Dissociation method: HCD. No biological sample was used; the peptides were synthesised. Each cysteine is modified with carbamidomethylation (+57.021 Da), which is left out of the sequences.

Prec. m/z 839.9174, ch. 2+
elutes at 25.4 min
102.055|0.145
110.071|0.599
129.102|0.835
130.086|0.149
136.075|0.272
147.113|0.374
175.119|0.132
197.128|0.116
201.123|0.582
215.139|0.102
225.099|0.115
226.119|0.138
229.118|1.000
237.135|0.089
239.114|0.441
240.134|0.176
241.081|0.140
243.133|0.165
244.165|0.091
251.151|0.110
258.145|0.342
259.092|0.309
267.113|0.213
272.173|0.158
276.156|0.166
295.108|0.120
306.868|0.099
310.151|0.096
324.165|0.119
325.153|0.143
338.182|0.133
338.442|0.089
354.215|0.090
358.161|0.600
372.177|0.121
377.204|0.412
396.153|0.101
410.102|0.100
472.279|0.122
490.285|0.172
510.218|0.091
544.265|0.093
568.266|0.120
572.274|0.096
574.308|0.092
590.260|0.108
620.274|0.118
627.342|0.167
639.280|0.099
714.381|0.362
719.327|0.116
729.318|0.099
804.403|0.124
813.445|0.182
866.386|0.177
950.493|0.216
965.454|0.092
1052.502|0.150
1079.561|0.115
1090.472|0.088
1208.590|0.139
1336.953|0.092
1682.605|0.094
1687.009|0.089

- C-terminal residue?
  Residue: lysine (K).

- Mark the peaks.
  229.118 (b2), 129.102 (y1-H2O), 358.161 (b3), 110.071 (H immonium), 201.123 (a2), 377.204 (y3), 147.113 (y1), 714.381 (y6), 258.145 (y2-H2O), 259.092 (int(EE)), 950.493 (y8), 813.445 (y7), 866.386 (b7), 490.285 (y4), 627.342 (y5), 276.156 (y2), 243.133 (int(EL)), 1052.502 (b9), 130.086 (y1-NH3), 102.055 (E immonium), 241.081 (int(EE-H2O)), 1208.590 (y10), 338.182 (int(SHL)), 472.279 (y4-H2O), 372.177 (int(EEL)), 324.165 (int(HVS)), 197.128 (int(LT-H2O)), 1079.561 (y9), 225.099 (int(SH)), 251.151 (int(HL)), 215.139 (int(LT)), 396.153 (int(EEH)), 729.318 (b6), 965.454 (b8), 237.135 (int(HV))

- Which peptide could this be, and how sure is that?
  VEELEEHVSHLTEK
Estimated probability: 0.99

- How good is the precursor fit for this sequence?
  The computed m/z is 839.9178; the error is therefore -0.4 ppm.

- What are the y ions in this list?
  y1, y2, y3, y4, y5, y6, y7, y8, y9 and y10.

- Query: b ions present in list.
  b2, b3, b6, b7, b8 and b9.

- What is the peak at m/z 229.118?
  m/z 229.118 is identified as b2, representing the first 2 residues (VE), charge 1+.